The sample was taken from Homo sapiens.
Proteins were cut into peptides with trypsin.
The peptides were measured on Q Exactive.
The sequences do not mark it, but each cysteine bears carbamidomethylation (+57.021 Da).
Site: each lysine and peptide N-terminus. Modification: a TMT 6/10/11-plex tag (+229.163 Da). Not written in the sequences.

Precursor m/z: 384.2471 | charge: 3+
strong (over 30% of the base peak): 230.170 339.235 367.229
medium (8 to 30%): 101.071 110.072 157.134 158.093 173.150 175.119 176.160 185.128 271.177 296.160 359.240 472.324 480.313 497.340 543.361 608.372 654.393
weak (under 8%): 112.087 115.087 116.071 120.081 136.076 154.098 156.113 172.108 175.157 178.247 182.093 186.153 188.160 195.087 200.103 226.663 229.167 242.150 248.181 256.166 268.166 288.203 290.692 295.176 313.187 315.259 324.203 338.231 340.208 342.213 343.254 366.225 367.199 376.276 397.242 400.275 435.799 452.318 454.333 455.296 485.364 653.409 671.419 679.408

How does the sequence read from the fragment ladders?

Precursor m/z 384.2471 at 3+ works out to 1149.719 Da neutral mass.

y series | from C-terminus | start H2O + H+ (19.018):
y1 175.119: +156.101 = R
y2 288.203: +113.084 = L/I
y3 359.240: +71.037 = A
y4 472.324: +113.084 = L/I
y5 543.361: +71.037 = A
y6 671.419: +128.058 = Q
From the final y ion to the full peptide (MH+): 479.31 = tentatively H + L/I, after taking off the terminal +229.16, order unknown

From a start of one proton (1.007), the b ions read from the N-terminal end:
b1 367.229: +366.222 = H with the terminal +229.16
b2 480.313: +113.084 = L/I
b3 608.372: +128.059 = Q
b4 679.408: +71.036 = A

Matched to HIQALAIR, 1149.719 Da calc. The steps do not tell L from I, so the letters chosen there are not shown by the ladders.

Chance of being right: 99%
Annotated peaks: 101.071 [imm(Q)], 110.072 [imm(H)], 112.087 [imm(R-NH3)], 157.134 [internal AL-CO], 158.093 [y1-NH3], 172.108 [internal QA-CO], 175.119 [y1], 185.128 [internal AL], 200.103 [internal QA], 230.170 [whole tag], 242.150 [internal IQ], 256.166 [internal ALA], 271.177 [y2-NH3], 288.203 [y2], 313.187 [internal IQA], 339.235 [a1], 340.208 [b4²⁺], 342.213 [y3-NH3], 359.240 [y3], 367.229 [b1], 452.318 [a2], 455.296 [y4-NH3], 472.324 [y4], 480.313 [b2], 543.361 [y5], 608.372 [b3], 654.393 [y6-NH3], 671.419 [y6], 679.408 [b4]